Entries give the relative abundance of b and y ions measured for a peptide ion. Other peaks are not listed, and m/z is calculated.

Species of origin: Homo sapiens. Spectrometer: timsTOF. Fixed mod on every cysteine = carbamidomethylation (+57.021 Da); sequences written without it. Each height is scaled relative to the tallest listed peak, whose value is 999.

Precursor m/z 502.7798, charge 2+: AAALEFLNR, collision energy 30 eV
<pre>
#1 214.119(80) <b3>
#2 289.162(159) <y2>
#3 327.203(127) <b4>
#4 402.246(374) <y3>
#5 456.245(72) <b5>
#6 549.314(260) <y4>
#7 603.314(54) <b6>
#8 678.357(993) <y5>
#9 791.441(999) <y6>
#10 862.478(116) <y7>
#11 933.515(62) <y8>
</pre>

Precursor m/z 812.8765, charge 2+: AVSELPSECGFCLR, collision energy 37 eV
<pre>
#1 387.187(497) <b4>
#2 448.234(275) <y3>
#3 500.271(122) <b5>
#4 595.302(629) <y4>
#5 597.324(233) <b6>
#6 652.324(238) <y5>
#7 812.354(497) <y6>
#8 813.399(470) <b8>
#9 1028.429(222) <y8>
#10 1125.482(999) <y9>
#11 1238.566(307) <y10>
#12 1454.640(238) <y12>
</pre>

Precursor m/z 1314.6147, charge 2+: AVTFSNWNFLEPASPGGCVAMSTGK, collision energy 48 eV
<pre>
#1 392.214(685) <y4>
#2 523.254(478) <y5>
#3 594.292(999) <y6>
#4 806.383(478) <b7>
#5 853.391(285) <y8>
#6 910.412(535) <y9>
#7 1064.486(571) <y11>
#8 1067.495(492) <b9>
#9 1151.518(321) <y12>
#10 1180.579(450) <b10>
#11 1309.621(649) <b11>
#12 1319.608(699) <y14>
#13 1448.651(307) <y15>
#14 1477.711(285) <b13>
#15 1564.743(485) <b14>
</pre>

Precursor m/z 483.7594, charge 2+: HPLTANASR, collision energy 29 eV
<pre>
#1 333.188(509) <y3>
#2 447.231(516) <y4>
#3 449.251(999) <b4>
#4 518.268(425) <y5>
#5 520.288(632) <b5>
#6 619.316(709) <y6>
#7 732.400(670) <y7>
#8 792.400(593) <b8>
#9 829.453(612) <y8>
</pre>

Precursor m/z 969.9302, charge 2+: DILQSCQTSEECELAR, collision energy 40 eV
<pre>
#1 229.118(321) <b2>
#2 246.156(339) <y2>
#3 342.202(477) <b3>
#4 470.261(742) <b4>
#5 557.293(999) <b5>
#6 648.313(339) <y5>
#7 777.356(513) <y6>
#8 906.399(358) <y7>
#9 946.430(770) <b8>
#10 993.431(513) <y8>
#11 1094.478(367) <y9>
#12 1222.537(760) <y10>
#13 1382.568(687) <y11>
#14 1451.578(578) <b12>
</pre>

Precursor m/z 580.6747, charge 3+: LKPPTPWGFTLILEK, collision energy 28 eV
<pre>
#1 242.186(702) <b2>
#2 317.700(181) <b6++>
#3 358.731(956) <y6++>
#4 389.239(514) <y3>
#5 410.739(789) <b7++>
#6 502.324(500) <y4>
#7 512.784(543) <b9++>
#8 537.340(405) <b5>
#9 553.816(709) <y9++>
#10 602.342(492) <y10++>
#11 615.408(876) <y5>
#12 634.392(572) <b6>
#13 716.455(999) <y6>
#14 749.919(977) <y13++>
#15 813.966(558) <y14++>
#16 863.524(268) <y7>
#17 877.493(449) <b8>
#18 920.545(818) <y8>
#19 1024.562(543) <b9>
#20 1106.625(427) <y9>
#21 1203.677(622) <y10>
</pre>

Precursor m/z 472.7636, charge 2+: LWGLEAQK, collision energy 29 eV
<pre>
#1 275.171(118) <y2>
#2 300.171(295) <b2>
#3 346.208(239) <y3>
#4 357.192(81) <b3>
#5 475.251(381) <y4>
#6 588.335(147) <y5>
#7 599.319(73) <b5>
#8 645.357(999) <y6>
#9 670.356(73) <b6>
#10 798.414(199) <b7>
#11 831.436(745) <y7>
</pre>

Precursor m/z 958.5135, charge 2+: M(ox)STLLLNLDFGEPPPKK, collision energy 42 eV
<pre>
#1 336.122(999) <b3>
#2 449.206(372) <b4>
#3 562.291(728) <b5>
#4 789.417(372) <b7>
#5 902.502(313) <b8>
#6 1241.652(296) <y11>
#7 1354.737(262) <y12>
#8 1467.821(923) <y13>
</pre>

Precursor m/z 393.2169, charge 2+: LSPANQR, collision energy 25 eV
<pre>
#1 298.176(474) <b3>
#2 303.178(446) <y2>
#3 417.220(189) <y3>
#4 488.258(378) <y4>
#5 585.310(999) <y5>
#6 672.342(230) <y6>
</pre>

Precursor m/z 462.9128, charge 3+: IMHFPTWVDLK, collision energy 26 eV
<pre>
#1 260.197(449) <y2>
#2 375.224(298) <y3>
#3 382.191(348) <b3>
#4 457.223(454) <b7++>
#5 474.292(999) <y4>
#6 503.274(742) <y8++>
#7 529.259(449) <b4>
#8 564.271(578) <b9++>
#9 571.803(289) <y9++>
#10 637.324(449) <y10++>
#11 660.372(238) <y5>
#12 727.360(390) <b6>
#13 761.419(284) <y6>
#14 858.472(431) <y7>
#15 913.439(302) <b7>
#16 1005.540(202) <y8>
</pre>

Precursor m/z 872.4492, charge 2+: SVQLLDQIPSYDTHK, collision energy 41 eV
<pre>
#1 284.172(82) <y2>
#2 315.166(265) <b3>
#3 428.250(141) <b4>
#4 541.334(452) <b5>
#5 656.361(306) <b6>
#6 750.342(242) <y6>
#7 784.420(999) <b7>
#8 847.394(652) <y7>
#9 897.504(123) <b8>
#10 960.479(160) <y8>
#11 1203.564(324) <y10>
#12 1244.652(360) <b11>
#13 1316.648(155) <y11>
</pre>

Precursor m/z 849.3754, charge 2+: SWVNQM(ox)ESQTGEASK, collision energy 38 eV
<pre>
#1 234.145(404) <y2>
#2 274.119(999) <b2>
#3 305.182(939) <y3>
#4 373.187(483) <b3>
#5 434.225(873) <y4>
#6 487.230(800) <b4>
#7 491.246(582) <y5>
#8 592.294(258) <y6>
#9 615.289(569) <b5>
#10 720.352(470) <y7>
#11 762.324(404) <b6>
#12 807.384(450) <y8>
#13 891.367(490) <b7>
#14 936.427(635) <y9>
#15 978.399(192) <b8>
#16 1083.462(291) <y10>
#17 1106.457(232) <b9>
#18 1207.505(318) <b10>
#19 1211.521(291) <y11>
#20 1325.564(304) <y12>
#21 1424.632(410) <y13>
</pre>

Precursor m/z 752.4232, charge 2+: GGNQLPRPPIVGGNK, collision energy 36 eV
<pre>
#1 357.152(999) <b4>
#2 375.199(553) <y4>
#3 470.236(400) <b5>
#4 723.390(546) <b7>
#5 1030.579(338) <b10>
#6 1034.611(369) <y10>
#7 1129.648(369) <b11>
#8 1186.669(215) <b12>
#9 1243.691(346) <b13>
</pre>